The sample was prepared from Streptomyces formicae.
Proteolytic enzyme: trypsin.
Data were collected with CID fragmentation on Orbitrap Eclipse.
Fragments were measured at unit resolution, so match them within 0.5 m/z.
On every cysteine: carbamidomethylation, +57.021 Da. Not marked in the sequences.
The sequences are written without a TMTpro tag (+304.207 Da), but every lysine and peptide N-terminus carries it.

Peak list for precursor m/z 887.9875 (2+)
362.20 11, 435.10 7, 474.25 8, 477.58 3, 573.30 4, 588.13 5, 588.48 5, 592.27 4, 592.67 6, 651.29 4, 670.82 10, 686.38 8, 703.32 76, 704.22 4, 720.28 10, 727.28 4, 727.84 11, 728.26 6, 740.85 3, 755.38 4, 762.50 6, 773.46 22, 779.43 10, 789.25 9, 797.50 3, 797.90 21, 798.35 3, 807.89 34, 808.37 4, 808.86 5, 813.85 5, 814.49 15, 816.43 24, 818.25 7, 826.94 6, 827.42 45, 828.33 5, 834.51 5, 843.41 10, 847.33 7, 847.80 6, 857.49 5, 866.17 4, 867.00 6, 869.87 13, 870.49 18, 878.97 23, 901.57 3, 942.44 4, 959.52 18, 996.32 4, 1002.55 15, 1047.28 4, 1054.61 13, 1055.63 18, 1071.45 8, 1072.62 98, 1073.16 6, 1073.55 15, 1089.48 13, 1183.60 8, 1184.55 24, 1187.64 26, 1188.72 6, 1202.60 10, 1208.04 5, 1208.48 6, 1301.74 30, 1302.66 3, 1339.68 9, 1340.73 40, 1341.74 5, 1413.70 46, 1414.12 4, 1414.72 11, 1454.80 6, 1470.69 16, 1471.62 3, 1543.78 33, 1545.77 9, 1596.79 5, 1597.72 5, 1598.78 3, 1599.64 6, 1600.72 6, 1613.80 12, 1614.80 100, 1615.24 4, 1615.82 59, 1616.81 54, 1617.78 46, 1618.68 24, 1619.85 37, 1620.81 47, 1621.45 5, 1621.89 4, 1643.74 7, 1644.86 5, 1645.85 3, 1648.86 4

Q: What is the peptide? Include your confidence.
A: GPEDLWSLVLEGR
How sure: confident, 99%

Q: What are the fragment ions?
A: 362.20 is b1 | 474.25 is y4 | 573.30 is y5 | 686.38 is y6 | 703.32 is b4 | 704.22 is b4 M+1 | 755.38 is y7-H2O | 773.46 is y7 | 798.35 is b5-H2O | 816.43 is b5 | 878.97 is precursor-H2O^2 | 942.44 is y8-NH3 | 959.52 is y8 | 1002.55 is b6 | 1054.61 is y9-H2O | 1055.63 is y9-NH3 | 1071.45 is b7-H2O | 1072.62 is y9 | 1089.48 is b7 | 1184.55 is b8-H2O | 1187.64 is y10 | 1188.72 is y10 M+1 | 1202.60 is b8 | 1301.74 is b9 | 1302.66 is b9 M+1 | 1413.70 is y12 | 1543.78 is b11

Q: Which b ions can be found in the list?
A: b1, b4, b5, b6, b7, b8, b9 and b11.

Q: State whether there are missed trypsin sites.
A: There are none.

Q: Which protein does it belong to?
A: Malonyl CoA-acyl carrier protein transacylase (KY5_7334, A0A291QLB3), residues 2292 to 2304.